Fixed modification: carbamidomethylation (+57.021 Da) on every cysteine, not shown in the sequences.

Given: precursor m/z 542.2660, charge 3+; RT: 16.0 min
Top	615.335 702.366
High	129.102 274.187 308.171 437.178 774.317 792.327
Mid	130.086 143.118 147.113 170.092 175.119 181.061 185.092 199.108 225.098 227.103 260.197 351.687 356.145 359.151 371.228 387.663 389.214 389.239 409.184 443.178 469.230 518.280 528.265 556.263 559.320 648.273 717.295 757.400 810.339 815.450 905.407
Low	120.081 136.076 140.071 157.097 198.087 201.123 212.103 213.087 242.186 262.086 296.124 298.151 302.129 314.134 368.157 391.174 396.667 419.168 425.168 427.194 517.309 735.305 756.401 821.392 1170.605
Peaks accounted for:
ion	m/z
y1 +K	147.113
y2 +L	260.197
y3 +E	389.239
y4 +E	518.280
y5 +P	615.335
y5++	308.171
y6 +S	702.366
y6++	351.687
y7 +I	815.450
y11	1170.605
b8	810.339
y1-H2O	129.102
y1-NH3	130.086
y2-H2O	242.186
y3-H2O	371.228
b2-H2O	213.087
b4-H2O	437.178
b6-H2O	648.273
b7-H2O	735.305
b7-H2O++	368.157
b8-H2O	792.327
b8-H2O++	396.667
b9-H2O	905.407
SP-CO internal	157.097
SP internal	185.092
PE-CO internal	199.108
IS internal	201.123
PN internal	212.103
SH internal	225.098
PE internal	227.103
SPE-H2O internal	296.124
SPE internal	314.134
PEE internal	356.145
SPEE internal	443.178
PEEL internal	469.230
Peptide call: ETSHPNSGISPEELK, 0.99
Mods: none | Elemental formula: C68H109N19O27 | Theoretical neutral mass: 1623.7740 Da | Explained intensity: 66% | Protein match: L-2,4-diaminobutyrate decarboxylase (VSAL_I0134, B6EP92) | Taxon: Aliivibrio salmonicida | Order taken from the database: E1-H4, P5-G8

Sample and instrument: The sample was obtained from Aliivibrio salmonicida LFI1238. Experimental condition: strain: LFI1238; medium: minimal medium with 1% beta-chitin as sole carbon source; time: mid-exponential phase. The peptides result from digestion with trypsin. Recorded with HCD fragmentation (instrument: Q Exactive).